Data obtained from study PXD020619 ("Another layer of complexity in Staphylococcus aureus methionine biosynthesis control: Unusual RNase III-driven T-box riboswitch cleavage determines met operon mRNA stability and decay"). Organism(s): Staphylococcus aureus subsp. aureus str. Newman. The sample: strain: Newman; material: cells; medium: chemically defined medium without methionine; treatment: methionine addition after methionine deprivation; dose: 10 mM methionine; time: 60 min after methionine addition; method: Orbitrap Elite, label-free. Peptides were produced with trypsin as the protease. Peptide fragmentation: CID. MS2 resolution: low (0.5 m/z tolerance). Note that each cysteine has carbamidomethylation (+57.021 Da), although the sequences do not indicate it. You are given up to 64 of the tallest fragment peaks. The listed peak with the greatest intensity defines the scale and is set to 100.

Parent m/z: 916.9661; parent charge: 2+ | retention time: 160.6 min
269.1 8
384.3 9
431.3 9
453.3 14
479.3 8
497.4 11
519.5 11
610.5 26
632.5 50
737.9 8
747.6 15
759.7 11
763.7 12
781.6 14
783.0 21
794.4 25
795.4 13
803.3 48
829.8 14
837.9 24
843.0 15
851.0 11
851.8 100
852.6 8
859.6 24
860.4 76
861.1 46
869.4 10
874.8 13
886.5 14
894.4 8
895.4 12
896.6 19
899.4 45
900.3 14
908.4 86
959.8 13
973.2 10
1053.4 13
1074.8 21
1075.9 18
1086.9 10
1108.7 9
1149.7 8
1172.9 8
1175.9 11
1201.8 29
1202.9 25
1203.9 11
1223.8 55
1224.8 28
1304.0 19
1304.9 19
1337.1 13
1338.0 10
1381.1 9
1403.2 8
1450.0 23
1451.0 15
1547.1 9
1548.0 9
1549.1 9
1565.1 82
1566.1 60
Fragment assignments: {"y3 +DHL": 384.3, "y4 +L": 497.4, "y5 +I": 610.5, "y6 +D[Cation:Na]": 747.6, "y8 +VI": 959.8, "y9 +D": 1074.8, "y11 +TK": 1304.0, "y12 +V": 1403.2, "y14++ +SD": 803.3, "b4": 431.3, "b8": 874.8, "b10 +VI": 1086.9, "b11 +D[Cation:Na]": 1223.8, "b12 +I": 1337.1, "b13 +L": 1450.0, "b14 +D": 1565.1, "b15++ +H": 851.8, "b14-H2O": 1547.1, "b7 or y13++": 759.7, "precursor-H2O++": 908.4, "y9 isotope": 1075.9, "b11 isotope": 1224.8, "y11 isotope": 1304.9, "b12 isotope": 1338.0, "b13 isotope": 1451.0, "b14-H2O isotope": 1548.0, "b14 isotope": 1566.1}
Peptide call: DISDVTKDVIDILDHL with a sodium ion in place of a proton (+21.982 Da); the site is not settled - good, 90%
From protein: Adenylate kinase (adk, P65201)
Protein positions: 200-215